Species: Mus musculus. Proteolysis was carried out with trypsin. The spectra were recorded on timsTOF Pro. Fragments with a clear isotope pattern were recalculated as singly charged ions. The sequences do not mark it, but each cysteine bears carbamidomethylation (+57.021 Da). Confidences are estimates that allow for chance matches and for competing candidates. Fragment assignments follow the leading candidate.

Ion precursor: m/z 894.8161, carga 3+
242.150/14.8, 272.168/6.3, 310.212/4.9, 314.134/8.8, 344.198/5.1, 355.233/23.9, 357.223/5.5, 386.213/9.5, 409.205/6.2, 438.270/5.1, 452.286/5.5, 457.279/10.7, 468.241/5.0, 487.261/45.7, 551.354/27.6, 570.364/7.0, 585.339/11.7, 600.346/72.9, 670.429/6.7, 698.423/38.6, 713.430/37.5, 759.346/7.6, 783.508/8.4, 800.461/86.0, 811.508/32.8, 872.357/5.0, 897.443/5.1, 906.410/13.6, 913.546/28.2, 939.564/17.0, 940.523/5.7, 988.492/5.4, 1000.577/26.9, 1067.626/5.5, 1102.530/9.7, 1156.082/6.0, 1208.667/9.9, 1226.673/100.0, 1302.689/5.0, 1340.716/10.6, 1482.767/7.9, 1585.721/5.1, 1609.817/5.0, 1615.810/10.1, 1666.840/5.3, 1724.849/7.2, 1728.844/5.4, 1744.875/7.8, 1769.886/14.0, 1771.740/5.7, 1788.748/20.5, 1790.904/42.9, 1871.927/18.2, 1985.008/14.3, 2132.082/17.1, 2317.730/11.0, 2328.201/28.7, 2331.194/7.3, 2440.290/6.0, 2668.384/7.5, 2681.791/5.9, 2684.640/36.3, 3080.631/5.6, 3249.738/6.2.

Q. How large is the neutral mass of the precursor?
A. 2681.426 Da, from (m/z − 1.00728) × 3.

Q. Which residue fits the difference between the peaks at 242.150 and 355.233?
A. A residue mass of 113.084, that of leucine or isoleucine (L/I), matches the observed gap of 113.083.

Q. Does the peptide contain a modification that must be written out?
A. Yes. To report: oxidation on M10.

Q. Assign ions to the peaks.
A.
| m/z | ion |
|---|---|
| 386.213 | y3 +NPR |
| 487.261 | y4 +T |
| 600.346 | y5 +L |
| 713.430 | y6 +I |
| 800.461 | y7 +S |
| 913.546 | y8 +L |
| 457.279 | y8++ |
| 1000.577 | y9 +S |
| 1226.673 | y11 +PE |
| 1340.716 | y12 +N |
| 1615.810 | y14 +M(+15.99)Q |
| 1871.927 | y16 +QQ |
| 1985.008 | y17 +L |
| 2132.082 | y18 +F |
| 2328.201 | y20 +PV |
| 242.150 | b2 +LQ |
| 355.233 | b3 +L |
| 452.286 | b4 +P |
| 551.354 | b5 +V |
| 698.423 | b6 +F |
| 811.508 | b7 +L |
| 939.564 | b8 +Q |
| 1067.626 | b9 +Q |
| 1769.886 | b15 |
| 1208.667 | y11-H2O |
| 1156.082 | y20-NH3++ |
| 670.429 | a6 |
| 783.508 | a7 |
| 310.212 | internal-LPV |
| 314.134 | internal-PES |
| 344.198 | internal-PVF |
| 438.270 | internal-QLPV |
| 585.339 | internal-PVFLQ |

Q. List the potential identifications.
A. LQLPVFLQQM(+15.99)QNPESLSILTNPR, firm

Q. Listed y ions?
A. y3, y4, y5, y6, y7, y8, y9, y11, y12, y14, y16, y17, y18 and y20.